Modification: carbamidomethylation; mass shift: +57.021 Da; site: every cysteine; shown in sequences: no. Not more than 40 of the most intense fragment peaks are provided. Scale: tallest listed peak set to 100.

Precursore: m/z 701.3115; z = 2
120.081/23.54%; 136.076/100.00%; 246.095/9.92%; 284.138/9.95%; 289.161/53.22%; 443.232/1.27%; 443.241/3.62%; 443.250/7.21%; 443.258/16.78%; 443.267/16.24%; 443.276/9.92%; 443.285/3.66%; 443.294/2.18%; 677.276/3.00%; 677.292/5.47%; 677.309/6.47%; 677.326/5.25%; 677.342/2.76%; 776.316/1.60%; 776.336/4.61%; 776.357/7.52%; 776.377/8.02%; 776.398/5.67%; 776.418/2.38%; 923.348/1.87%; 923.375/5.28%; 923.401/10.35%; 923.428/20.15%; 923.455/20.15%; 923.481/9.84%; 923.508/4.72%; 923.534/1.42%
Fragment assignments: y2+ +NR 289.161, y5+ +LCD 677.309, y6+ +V 776.377, y7+ +F 923.428, F immonium 120.081, Y immonium 136.076
Peptide: EGEYFVLCDNR
Confidence: fairly confident
Alternative assignments: none
Mods: only the fixed ones; Molecular formula: C60H88N16O21S; Theoretical neutral mass: 1400.6031 Da; Mass error: +3.8 ppm; Explained intensity: 55%; Backbone bonds with an ion: 4 of 10; Protein: Signal peptidase I (HMPREF9195_00239, A0AA87NU48); Position in protein: 192-202; Measured neutral mass: 1400.608 Da

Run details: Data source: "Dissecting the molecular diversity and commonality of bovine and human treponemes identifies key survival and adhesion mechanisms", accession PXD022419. Recorded for this sample: material: cell pellet. Digestion protease: trypsin. Data acquired on Q Exactive.